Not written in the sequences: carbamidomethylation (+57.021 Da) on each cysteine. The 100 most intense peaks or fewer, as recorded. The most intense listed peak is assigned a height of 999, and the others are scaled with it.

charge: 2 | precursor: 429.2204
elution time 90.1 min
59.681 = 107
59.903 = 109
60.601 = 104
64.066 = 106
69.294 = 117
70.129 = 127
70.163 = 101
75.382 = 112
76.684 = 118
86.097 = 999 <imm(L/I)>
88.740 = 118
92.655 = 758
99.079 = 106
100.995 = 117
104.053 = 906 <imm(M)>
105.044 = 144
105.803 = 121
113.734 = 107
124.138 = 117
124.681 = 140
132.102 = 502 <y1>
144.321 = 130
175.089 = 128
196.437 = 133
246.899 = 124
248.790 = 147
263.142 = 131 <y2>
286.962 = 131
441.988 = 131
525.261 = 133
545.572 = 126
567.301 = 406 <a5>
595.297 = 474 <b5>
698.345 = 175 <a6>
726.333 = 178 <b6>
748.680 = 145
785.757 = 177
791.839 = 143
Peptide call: RAHTEMI
ID confidence: 65%
Observed mass: 856.426 Da

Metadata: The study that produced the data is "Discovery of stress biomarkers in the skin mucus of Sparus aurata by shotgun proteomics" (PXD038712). Taxon: Sparus aurata. The sample: material: skin mucus; treatment: hypoxia. The proteins were cleaved with trypsin. Data were collected on Q Exactive.